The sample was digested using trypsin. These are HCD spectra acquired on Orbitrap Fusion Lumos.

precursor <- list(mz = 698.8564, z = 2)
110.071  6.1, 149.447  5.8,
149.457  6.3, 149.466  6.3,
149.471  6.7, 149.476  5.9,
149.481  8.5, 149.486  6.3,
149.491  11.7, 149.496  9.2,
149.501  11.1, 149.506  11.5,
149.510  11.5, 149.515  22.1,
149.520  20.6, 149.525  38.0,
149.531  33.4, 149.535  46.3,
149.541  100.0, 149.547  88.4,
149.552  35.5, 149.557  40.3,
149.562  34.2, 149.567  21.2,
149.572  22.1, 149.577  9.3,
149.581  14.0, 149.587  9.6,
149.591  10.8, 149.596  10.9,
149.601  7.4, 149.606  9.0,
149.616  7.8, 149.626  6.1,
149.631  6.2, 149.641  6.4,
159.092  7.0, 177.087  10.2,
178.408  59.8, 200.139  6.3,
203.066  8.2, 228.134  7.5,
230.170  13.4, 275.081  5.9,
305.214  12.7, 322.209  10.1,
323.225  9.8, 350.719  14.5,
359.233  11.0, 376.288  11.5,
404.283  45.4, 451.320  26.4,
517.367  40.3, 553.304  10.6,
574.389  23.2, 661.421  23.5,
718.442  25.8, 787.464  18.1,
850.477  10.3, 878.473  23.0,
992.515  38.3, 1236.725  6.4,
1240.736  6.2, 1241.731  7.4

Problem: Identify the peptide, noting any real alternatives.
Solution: [+304.2071]-VIGSGC[+57.0215]NLDSA (99%)

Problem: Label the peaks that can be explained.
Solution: 177.087: y2, 404.283: b1, 517.367: b2, 574.389: b3, 661.421: b4, 718.442: b5, 878.473: b6, 992.515: b7, 376.288: a1, 850.477: a6, 305.214: whole tag

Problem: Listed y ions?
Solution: y2.

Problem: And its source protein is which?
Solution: L-lactate dehydrogenase C chain (LDHC, P07864), residues 158 to 168 (not unique: other genes encoding it, 3).